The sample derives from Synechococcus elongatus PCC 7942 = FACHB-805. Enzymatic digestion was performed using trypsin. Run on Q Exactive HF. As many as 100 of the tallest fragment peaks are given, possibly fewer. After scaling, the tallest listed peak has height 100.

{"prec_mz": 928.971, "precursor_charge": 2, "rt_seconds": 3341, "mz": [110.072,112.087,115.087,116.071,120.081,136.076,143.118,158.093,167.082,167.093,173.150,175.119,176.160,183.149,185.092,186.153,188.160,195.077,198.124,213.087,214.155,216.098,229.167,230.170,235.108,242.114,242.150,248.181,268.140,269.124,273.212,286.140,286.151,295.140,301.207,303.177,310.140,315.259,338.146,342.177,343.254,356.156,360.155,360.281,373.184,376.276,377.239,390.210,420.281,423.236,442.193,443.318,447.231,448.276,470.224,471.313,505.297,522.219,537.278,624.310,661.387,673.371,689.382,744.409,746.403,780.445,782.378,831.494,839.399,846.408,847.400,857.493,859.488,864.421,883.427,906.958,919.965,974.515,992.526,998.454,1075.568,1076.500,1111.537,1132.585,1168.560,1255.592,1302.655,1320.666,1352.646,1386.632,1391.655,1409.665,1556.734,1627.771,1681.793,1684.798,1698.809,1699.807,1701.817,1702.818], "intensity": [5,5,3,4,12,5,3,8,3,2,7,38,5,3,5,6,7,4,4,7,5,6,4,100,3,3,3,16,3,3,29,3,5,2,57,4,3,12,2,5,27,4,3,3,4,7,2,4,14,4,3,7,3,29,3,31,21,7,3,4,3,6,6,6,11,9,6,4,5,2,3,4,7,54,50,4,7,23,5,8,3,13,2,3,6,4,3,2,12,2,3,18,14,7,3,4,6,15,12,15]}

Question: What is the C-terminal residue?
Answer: Arginine (R)

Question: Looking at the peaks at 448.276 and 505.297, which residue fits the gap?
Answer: Gap: 57.021 | Match: glycine (G) | Residue mass: 57.021

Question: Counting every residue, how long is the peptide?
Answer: Peptide length = 16 residues.

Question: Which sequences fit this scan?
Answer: {"[+229.1629]-AFGPSGLDTGTSFSQR": "confident"}

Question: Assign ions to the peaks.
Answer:
R-NH3 immonium 112.087
F immonium 120.081
y1-NH3 158.093
internal PS-H2O 167.082
y1 175.119
internal PS 185.092
internal SQ 216.098
whole tag 230.170
internal SF 235.108
internal GPS 242.114
a1 273.212
internal GLD 286.140
y2-NH3 286.151
b1 301.207
y2 303.177
y3-NH3 373.184
y3 390.210
a2 420.281
b2 448.276
internal PSGLD 470.224
b3 505.297
y4 537.278
y5 624.310
a5 661.387
b5 689.382
b6 746.403
y7 782.378
a7 831.494
b7 859.488
y8 883.427
p-H2O^2 919.965
b8 974.515
y9 998.454
b9 1075.568
y10 1111.537
b10 1132.585
y11 1168.560
y12 1255.592
b12-H2O 1302.655
b12 1320.666
y13 1352.646
y14-H2O 1391.655
y14 1409.665
y15 1556.734

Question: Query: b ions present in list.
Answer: b1, b2, b3, b5, b6, b7, b8, b9, b10 and b12.

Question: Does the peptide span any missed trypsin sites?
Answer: There are none.

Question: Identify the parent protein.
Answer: Probable porin major outer membrane protein (Synpcc7942_1635, Q31MQ4), residues 171 to 186; number of other genes with the same peptide: 3.

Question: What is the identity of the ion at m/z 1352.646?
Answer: The identity of the m/z 1352.646 peak is y13: the last 13 residues (PSGLDTGTSFSQR), charge 1+.